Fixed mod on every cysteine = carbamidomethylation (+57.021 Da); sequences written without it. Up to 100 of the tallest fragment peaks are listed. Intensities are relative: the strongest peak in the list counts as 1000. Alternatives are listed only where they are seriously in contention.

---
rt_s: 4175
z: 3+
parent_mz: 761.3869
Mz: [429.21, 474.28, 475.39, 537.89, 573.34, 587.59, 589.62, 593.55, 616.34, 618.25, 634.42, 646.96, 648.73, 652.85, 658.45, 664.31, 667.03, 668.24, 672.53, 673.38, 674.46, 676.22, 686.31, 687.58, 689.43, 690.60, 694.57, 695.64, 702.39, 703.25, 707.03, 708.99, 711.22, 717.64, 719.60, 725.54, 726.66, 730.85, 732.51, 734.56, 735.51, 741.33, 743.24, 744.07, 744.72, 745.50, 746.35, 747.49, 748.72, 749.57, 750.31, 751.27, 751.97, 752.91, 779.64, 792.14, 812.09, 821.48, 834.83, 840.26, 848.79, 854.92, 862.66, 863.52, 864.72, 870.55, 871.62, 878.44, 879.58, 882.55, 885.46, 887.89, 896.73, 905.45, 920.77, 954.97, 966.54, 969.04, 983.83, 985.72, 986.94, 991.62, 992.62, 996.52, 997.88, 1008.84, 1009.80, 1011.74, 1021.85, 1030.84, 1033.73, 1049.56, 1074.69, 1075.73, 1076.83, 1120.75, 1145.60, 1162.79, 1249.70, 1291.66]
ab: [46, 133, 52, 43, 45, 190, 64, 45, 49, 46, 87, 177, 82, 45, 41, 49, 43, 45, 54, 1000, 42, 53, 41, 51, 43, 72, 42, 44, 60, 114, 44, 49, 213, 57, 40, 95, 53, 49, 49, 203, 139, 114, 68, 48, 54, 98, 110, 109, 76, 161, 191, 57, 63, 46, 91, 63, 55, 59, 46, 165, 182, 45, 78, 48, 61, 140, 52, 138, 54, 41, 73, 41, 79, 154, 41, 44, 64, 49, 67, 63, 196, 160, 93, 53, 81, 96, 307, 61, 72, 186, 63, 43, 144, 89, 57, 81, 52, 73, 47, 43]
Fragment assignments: -
Top candidate: unidentified
Measured neutral mass: 2281.139 Da

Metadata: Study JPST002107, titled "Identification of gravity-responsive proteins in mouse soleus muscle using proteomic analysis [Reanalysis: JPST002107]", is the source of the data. Species of origin: Mus musculus. Proteins were subjected to digestion with trypsin. Acquisition: CID on LTQ Orbitrap Elite. The fragment scans are low resolution (about ±0.5 m/z).